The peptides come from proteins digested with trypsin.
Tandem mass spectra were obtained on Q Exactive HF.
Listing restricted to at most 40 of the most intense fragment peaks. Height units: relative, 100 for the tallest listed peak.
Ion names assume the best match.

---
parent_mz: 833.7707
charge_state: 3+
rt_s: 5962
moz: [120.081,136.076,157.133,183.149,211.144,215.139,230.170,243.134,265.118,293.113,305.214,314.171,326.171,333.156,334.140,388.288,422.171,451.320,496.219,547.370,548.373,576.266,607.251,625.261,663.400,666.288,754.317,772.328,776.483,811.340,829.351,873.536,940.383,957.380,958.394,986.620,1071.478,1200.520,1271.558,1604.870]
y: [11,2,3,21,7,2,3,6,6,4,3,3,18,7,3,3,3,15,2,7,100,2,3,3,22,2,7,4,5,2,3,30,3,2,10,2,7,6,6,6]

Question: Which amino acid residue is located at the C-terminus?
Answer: Lysine (K).

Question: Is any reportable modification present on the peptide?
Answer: The answer is yes: a TMTpro tag on K19.

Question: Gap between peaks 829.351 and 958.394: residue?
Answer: Measured gap 129.043 versus residue mass 129.043: a match to glutamate (E).

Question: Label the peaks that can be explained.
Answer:
451.320: y1 +K[TMTpro]
548.373: y2 +P
663.400: y3 +D
776.483: y4 +I
873.536: y5 +P
986.620: y6 +L
293.113: b2 +EY
625.261: b5 +FGQ
772.328: b6 +F
829.351: b7 +G
958.394: b8 +E
1071.478: b9 +I
1200.520: b10 +E
1271.558: b11 +A
422.171: b3-H2O
607.251: b5-H2O
754.317: b6-H2O
811.340: b7-H2O
940.383: b8-H2O
265.118: a2
183.149: int(LP-CO)
211.144: int(LP)
215.139: int(EI-CO)
243.134: int(EI)
314.171: int(IEA)
326.171: int(PID)
333.156: int(FGQ)
334.140: int(FGE)
496.219: int(YFGQ)
120.081: immonium F
136.076: immonium Y
305.214: tag ion

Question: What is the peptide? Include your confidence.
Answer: {"EYFGQFGEIEAIELPIDPK[TMTpro]": 0.99}

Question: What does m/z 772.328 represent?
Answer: The peak at m/z 772.328 is assigned to b6, which represents the first 6 residues (EYFGQF), charge 1+.

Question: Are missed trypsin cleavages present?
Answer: Zero missed sites.

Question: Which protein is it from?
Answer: Heterogeneous nuclear ribonucleoprotein A/B (Hnrnpab, A6HE59), residues 177 to 195; it is shared, with other genes numbering 1.